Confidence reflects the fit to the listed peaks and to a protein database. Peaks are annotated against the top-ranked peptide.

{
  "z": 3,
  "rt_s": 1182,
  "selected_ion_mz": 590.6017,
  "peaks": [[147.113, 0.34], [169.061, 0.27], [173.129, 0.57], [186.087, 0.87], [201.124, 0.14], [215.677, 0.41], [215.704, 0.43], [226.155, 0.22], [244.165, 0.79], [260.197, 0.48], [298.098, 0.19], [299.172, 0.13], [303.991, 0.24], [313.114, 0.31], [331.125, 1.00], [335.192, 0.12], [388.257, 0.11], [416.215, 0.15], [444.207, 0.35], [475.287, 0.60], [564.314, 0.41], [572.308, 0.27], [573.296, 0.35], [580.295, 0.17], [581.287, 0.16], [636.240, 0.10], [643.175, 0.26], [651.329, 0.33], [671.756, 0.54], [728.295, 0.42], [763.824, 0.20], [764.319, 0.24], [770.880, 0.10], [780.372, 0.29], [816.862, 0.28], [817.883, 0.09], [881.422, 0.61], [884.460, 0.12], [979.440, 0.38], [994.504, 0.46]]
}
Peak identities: y1+ at 147.113 | y2-H2O+ at 226.155 | y2+ at 244.165 | b2+ at 298.098 | y11++ at 564.314 | b11++ at 636.240 | b5+ at 643.175 | b12++ at 671.756 | b13++ at 728.295 | b14++ at 763.824 | b14++ isotope at 764.319 | y15++ at 816.862
Rank 1: HC[Carbamidomethyl]DDDARTENGALAPK
Match confidence: near certain, 99%
Elemental formula: C70H112N24O28S | Precursor error: +1.9 ppm | Bond coverage: 8 of 15 | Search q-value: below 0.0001 | Taxon: Bos taurus | Neutral mass: 1768.783 Da | Stretches of unproven order: A6-G11

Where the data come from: Sample origin: Bos taurus. Sample details: material: testes parenchyma. Proteins were cut into peptides with trypsin. Spectra were recorded on Q Exactive using HCD fragmentation.